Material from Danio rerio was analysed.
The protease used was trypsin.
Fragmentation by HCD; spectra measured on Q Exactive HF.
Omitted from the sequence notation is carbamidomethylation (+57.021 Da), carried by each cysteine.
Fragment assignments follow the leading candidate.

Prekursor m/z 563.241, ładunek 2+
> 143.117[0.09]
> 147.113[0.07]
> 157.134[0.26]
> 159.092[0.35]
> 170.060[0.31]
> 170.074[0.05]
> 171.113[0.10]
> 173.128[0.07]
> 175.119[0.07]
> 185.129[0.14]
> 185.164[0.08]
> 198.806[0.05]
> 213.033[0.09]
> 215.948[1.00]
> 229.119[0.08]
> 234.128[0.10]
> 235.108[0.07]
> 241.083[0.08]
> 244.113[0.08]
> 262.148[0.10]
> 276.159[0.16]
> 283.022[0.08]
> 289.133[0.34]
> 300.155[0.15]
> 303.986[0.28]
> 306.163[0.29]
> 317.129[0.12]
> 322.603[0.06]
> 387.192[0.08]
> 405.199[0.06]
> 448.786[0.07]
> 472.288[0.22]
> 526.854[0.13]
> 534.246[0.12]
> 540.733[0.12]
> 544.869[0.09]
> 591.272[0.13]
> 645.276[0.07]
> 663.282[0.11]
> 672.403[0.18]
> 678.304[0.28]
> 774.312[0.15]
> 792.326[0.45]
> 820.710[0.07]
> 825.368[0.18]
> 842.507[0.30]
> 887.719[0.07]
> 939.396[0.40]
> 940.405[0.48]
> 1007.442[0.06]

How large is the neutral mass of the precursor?
1124.467 Da, where the mass equals 2 times (m/z − 1.00728).

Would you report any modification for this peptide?
None.

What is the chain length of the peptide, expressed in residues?
It has 8 residues.

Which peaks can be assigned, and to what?
147.113 y1 +K, 276.159 y2 +E, 405.199 y3 +E, 534.246 y4 +E, 663.282 y5 +E, 792.326 y6 +E, 939.396 y7 +F, 387.192 y3-H2O, 645.276 y5-H2O, 774.312 y6-H2O, 306.163 a2, 159.092 W immonium

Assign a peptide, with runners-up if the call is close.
{"WFEEEEEK": 0.99}
Apparently also in the isolation window: ALDFSGEETR [z=2] - 175.119 y1, 185.129 b2, 300.155 b3, 591.272 y5, 678.304 y6, 940.405 y8